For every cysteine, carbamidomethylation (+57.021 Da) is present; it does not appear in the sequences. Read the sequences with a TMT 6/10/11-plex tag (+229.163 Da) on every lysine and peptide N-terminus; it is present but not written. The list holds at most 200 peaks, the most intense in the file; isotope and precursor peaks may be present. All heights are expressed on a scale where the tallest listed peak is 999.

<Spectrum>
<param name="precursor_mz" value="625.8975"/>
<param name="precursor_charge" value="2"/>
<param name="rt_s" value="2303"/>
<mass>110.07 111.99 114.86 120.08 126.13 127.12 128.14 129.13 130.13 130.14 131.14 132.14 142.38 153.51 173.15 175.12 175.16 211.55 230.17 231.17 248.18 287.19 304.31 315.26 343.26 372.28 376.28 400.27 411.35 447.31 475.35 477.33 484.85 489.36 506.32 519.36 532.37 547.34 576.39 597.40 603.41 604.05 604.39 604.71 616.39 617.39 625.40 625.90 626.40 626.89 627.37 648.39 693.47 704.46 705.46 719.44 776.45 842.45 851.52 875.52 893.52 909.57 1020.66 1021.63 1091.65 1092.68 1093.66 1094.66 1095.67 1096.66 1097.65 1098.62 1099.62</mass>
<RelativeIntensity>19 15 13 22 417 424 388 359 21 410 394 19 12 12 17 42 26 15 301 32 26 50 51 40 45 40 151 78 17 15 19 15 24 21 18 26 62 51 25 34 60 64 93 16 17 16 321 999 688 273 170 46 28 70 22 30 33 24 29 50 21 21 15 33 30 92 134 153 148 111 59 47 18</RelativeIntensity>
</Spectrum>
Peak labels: 376.28 y1 +K, 475.35 y2 +V, 532.37 y3 +G, 603.41 y4 +A, 704.46 y5 +T, 851.52 y6 +F, 287.19 b1 +G, 400.27 b2 +L, 547.34 b3 +F, 648.39 b4 +T, 719.44 b5 +A, 776.45 b6 +G, 875.52 b7 +V, 372.28 a2, 519.36 a3, 625.90 p++, 120.08 immonium F, 230.17 tag ion, 126.13 tag reporter, 127.12 tag reporter, 128.14 tag reporter, 129.13 tag reporter, 130.13 tag reporter, 130.14 tag reporter, 131.14 tag reporter, 132.14 tag reporter M+1, 231.17 tag ion M+1, 626.40 p++ M+1, 705.46 y5 M+1
Possible sequences: {"GLFTAGVK": 0.99}
PTMs: only the fixed ones
Formula: C53[13C]8H101N11[15N]2O14
Calculated mass: 1249.7800 Da
Error: +0.4 ppm
Matched intensity: 69%
Measured neutral mass: 1249.780 Da
Stretches of unproven order: none

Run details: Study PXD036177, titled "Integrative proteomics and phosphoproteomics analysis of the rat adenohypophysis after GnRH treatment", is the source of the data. Sampled organism(s): Rattus norvegicus. Experimental condition: material: adenohypophysis; multiplexed conditions: negative control and GnRH (gonadorelin) treated. enzyme=trypsin. Instrument and fragmentation method: Q Exactive HF, HCD.